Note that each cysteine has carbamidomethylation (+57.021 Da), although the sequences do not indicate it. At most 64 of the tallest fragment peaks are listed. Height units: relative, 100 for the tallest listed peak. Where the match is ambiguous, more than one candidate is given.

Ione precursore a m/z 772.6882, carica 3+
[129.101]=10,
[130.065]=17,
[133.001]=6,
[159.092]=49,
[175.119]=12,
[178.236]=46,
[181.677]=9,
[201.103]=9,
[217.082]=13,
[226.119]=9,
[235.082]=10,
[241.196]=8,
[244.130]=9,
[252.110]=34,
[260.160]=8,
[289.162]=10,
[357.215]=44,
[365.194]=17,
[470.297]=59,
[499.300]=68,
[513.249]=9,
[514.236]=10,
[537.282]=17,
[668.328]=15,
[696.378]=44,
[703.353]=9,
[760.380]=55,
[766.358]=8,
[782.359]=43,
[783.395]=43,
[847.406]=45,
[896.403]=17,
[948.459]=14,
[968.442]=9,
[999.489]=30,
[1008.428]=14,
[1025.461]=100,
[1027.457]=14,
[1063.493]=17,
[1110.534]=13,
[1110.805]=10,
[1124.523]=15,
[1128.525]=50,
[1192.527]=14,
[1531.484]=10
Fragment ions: 175.119 y1, 289.162 y2, 499.300 y4, 703.353 y6, 760.380 y7, 847.406 y8, 948.459 y9, 1063.493 y10, 1192.527 y11, 252.110 b2, 365.194 b3, 537.282 b5, 668.328 b6, 782.359 b7, 968.442 b8, 1025.461 b9, 1124.523 b10, 696.378 y7-CH4SO, 999.489 y10-CH4SO, 1128.525 y11-CH4SO, 235.082 b2-NH3, 1008.428 b9-NH3, 217.082 internal DT, 159.092 immonium W
Match: NHLTAMNWGVEDTSGGM[Oxidation]PLNR
Estimated confidence: near certain
Modified residues: oxidation on M17
Elemental formula: C96H150N30O33S2
Theoretical neutral mass: 2315.0423 Da
Intensity explained: 66%
Bonds covered: 16 of 20
Species: Trichoplusia ni
Neutral mass: 2315.043 Da

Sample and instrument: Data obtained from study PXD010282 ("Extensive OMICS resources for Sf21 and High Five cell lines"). Organisms in this study: Spodoptera frugiperda and Trichoplusia ni. Conditions of this sample: strain: High Five; material: cells; extract: tryptic peptides, high pH reversed-phase prefractionated; method: MaxQuant Andromeda peak list, HCD FTMS. Enzyme used for proteolysis: trypsin. Charge deconvolution was applied to those fragments whose charge was readable.